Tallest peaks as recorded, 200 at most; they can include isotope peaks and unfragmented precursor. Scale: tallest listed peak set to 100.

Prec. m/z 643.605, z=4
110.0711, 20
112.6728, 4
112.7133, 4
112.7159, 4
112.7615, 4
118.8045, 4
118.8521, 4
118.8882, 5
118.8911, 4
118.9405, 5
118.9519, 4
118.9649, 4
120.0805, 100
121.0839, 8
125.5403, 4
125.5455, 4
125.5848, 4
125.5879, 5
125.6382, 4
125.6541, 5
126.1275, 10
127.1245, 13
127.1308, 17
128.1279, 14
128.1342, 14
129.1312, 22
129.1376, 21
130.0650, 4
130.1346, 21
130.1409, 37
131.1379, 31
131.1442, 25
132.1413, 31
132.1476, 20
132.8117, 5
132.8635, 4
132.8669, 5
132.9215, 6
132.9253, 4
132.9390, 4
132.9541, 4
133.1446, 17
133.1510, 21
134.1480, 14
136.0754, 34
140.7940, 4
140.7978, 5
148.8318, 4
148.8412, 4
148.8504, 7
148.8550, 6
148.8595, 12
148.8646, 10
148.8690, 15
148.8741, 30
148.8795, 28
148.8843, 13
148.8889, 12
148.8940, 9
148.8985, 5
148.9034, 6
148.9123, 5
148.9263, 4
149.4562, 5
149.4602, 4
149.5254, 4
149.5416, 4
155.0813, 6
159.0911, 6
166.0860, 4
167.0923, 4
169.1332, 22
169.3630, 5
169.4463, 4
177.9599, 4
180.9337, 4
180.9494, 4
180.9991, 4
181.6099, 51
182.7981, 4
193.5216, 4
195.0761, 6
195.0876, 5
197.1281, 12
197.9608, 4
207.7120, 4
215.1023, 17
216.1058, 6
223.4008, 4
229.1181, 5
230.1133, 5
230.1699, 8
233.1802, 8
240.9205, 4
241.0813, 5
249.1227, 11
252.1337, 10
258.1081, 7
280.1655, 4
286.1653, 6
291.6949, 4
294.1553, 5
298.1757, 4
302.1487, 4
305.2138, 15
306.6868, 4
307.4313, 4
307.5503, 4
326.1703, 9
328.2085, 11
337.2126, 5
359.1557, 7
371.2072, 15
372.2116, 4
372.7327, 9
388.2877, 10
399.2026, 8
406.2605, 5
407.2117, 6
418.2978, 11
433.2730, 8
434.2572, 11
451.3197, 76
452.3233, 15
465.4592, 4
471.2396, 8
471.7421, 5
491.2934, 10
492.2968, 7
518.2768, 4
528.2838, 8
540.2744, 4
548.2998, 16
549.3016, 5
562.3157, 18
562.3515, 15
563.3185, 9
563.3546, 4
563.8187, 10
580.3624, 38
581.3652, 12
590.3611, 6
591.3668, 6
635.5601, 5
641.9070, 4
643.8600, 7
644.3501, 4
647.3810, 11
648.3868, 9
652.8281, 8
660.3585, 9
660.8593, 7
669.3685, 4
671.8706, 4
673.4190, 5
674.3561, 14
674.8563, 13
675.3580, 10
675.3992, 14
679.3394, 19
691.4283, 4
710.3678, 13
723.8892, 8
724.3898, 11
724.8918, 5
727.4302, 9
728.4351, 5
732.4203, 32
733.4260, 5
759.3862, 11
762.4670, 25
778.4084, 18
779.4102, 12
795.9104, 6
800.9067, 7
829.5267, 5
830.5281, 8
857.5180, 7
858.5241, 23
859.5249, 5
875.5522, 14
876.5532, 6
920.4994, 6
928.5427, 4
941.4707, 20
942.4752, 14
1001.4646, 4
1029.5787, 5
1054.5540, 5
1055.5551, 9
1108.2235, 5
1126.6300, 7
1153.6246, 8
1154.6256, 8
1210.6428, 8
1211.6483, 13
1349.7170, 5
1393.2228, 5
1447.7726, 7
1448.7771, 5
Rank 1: [TMTpro]-AGDMVYIVGHVPPGFFEK[TMTpro] [0.99]
Formula: C109[13C]14H185N23[15N]4O30S | Bond coverage: 13 of 17 | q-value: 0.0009 | Species: Homo sapiens | Neutral mass: 2570.391 Da | Residues whose order the peaks leave open: A1-G2, P12-F15
Peak annotations:
| m/z | ion |
|---|---|
| 110.07 | imm(H) |
| 120.08 | imm(F) |
| 121.08 | imm(F) isotope |
| 126.13 | reporter |
| 127.12 | reporter |
| 127.13 | reporter |
| 128.13 | reporter |
| 128.13 | reporter |
| 129.13 | reporter |
| 129.14 | reporter |
| 130.13 | reporter |
| 130.14 | reporter |
| 131.14 | reporter |
| 131.14 | reporter |
| 132.14 | reporter |
| 132.15 | reporter |
| 133.14 | reporter |
| 133.15 | reporter |
| 134.15 | reporter |
| 136.08 | imm(Y) |
| 252.13 | internal PPG |
| 294.16 | internal VGH |
| 302.15 | internal PGF |
| 305.21 | intact tag |
| 399.20 | internal PPGF |
| 433.27 | b_2 |
| 451.32 | y_1 |
| 452.32 | y_1 isotope |
| 548.30 | b_3 |
| 549.30 | b_3 isotope |
| 562.35 | y_2-H2O |
| 563.35 | y_2-H2O isotope |
| 580.36 | y_2 |
| 581.37 | y_2 isotope |
| 674.36 | b_10^2+ |
| 674.86 | b_10^2+ isotope |
| 675.36 | b_10^2+ 2nd isotope |
| 679.34 | b_4 |
| 723.89 | b_11^2+ |
| 724.39 | b_11^2+ isotope |
| 724.89 | b_11^2+ 2nd isotope |
| 727.43 | y_3 |
| 728.44 | y_3 isotope |
| 778.41 | b_5 |
| 779.41 | b_5 isotope |
| 941.47 | b_6 |
| 942.48 | b_6 isotope |
| 1054.55 | b_7 |
| 1153.62 | b_8 |
| 1154.63 | b_8 isotope |
| 1210.64 | b_9 |

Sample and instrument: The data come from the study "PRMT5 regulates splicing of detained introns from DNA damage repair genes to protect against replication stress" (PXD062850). The sample was sourced from Homo sapiens. Recorded for this sample: material: Merkel cell carcinoma cells. The proteins were cleaved with trypsin. The peptide ions were fragmented by HCD; the mass spectrometer was Orbitrap Eclipse.